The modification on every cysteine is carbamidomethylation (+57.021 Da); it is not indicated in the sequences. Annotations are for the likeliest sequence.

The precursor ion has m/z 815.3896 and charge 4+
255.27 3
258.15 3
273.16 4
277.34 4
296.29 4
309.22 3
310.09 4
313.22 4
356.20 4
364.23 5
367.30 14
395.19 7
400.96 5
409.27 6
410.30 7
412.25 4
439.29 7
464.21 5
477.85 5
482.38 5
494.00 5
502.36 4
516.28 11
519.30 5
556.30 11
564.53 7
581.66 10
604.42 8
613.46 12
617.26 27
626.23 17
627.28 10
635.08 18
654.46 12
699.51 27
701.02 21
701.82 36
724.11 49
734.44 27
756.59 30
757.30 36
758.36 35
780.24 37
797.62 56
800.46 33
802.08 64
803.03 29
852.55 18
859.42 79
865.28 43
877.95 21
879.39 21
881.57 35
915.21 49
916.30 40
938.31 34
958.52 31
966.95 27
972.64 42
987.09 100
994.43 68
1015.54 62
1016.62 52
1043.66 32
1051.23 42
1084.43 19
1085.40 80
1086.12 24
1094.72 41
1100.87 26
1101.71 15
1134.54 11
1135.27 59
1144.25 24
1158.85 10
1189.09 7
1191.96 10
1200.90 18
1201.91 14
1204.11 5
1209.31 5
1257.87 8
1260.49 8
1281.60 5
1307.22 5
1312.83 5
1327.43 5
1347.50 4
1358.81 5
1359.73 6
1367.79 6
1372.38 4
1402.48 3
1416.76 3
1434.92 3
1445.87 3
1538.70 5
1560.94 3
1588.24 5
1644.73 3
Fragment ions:
m/z 859.42: y7
m/z 994.43: b18^2
m/z 1135.27: b11 or b21-18^2
m/z 865.28: b8
m/z 972.64: y8 or y25^3
m/z 1051.23: b19^2
m/z 1094.72: b20^2
m/z 757.30: b14-18^2 or y13^2
m/z 938.31: b17^2
m/z 617.26: y5
m/z 1144.25: b21^2
m/z 1200.90: b22^2
m/z 516.28: y4
m/z 1191.96: b22-18^2 or b22-17^2
m/z 1257.87: b23^2
m/z 356.20: y3
m/z 1347.50: b13-18
m/z 1372.38: b25^2
m/z 309.22: y5^2
Possible sequences:
  AGNTTFLCGVNDDR[+10.0083]VDEILSVINQTCGNR[+10.0083]	99%
Mods: a heavy SILAC label on R14 and a heavy SILAC label on R29; Calculated mass: 3257.5308 Da; Backbone bonds with an ion: 11 of 28; From protein: Uncharacterized protein (NWMN_0447, A0A0H3K740); Location: 39-67

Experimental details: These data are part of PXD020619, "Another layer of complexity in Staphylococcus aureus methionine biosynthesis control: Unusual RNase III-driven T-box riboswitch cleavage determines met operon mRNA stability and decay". The material is from Staphylococcus aureus subsp. aureus str. Newman. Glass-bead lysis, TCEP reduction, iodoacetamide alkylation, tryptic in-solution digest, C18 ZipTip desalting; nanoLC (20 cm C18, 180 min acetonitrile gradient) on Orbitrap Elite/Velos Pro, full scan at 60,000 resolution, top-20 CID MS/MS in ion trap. Experimental condition: strain: Newman; material: cells; medium: chemically defined medium without methionine; treatment: methionine addition after methionine deprivation; dose: 10 mM methionine. Peptides were produced with trypsin as the protease. Fragment masses are of low resolution, good to about 0.5 m/z.